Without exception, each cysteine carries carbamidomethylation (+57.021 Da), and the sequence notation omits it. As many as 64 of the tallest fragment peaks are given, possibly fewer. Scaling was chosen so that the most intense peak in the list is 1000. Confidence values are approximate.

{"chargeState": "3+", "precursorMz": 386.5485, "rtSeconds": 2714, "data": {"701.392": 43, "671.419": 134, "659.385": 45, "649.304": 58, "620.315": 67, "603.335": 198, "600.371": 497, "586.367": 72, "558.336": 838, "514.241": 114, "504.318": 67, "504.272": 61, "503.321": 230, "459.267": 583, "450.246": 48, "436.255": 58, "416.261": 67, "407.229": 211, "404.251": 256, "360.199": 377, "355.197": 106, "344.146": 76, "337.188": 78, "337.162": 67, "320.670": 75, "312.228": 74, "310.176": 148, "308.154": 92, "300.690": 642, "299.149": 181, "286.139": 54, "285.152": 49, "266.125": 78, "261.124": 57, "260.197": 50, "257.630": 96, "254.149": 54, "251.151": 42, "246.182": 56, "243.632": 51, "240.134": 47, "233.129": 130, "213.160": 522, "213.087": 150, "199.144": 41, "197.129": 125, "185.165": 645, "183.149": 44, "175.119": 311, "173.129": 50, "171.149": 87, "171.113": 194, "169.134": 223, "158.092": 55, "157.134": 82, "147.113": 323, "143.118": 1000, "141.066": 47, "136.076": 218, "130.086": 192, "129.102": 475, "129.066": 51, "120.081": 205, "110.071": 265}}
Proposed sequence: AGAHISTIPYK
Match confidence: 90%
Could also be: none
PTMs: none
Monoisotopic mass: 1156.6241 Da
Error: -0.3 ppm
Intensity explained: 18%
Cleavages seen: 6 of 10
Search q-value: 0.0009
Neutral mass: 1156.624 Da
Peak annotations:
110.071 Imm-H
129.066 b(2)
129.102 y(1)-H2O
130.086 y(1)-NH3
136.076 Imm-Y
147.113 y(1)
310.176 y(2)
337.162 b(4)
407.229 y(3)
450.246 b(5)
620.315 b(7)-H2O
Likely co-fragmented peptide: VLVVGAGR (2+), giving y(1) 175.119, b(2) 213.160, b(3) 312.228, y(4) 360.199, y(5) 459.267, y(6) 558.336, y(7) 671.419

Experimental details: The proteins underwent trypsin digestion. Recorded with HCD fragmentation (instrument: Orbitrap Exploris 480).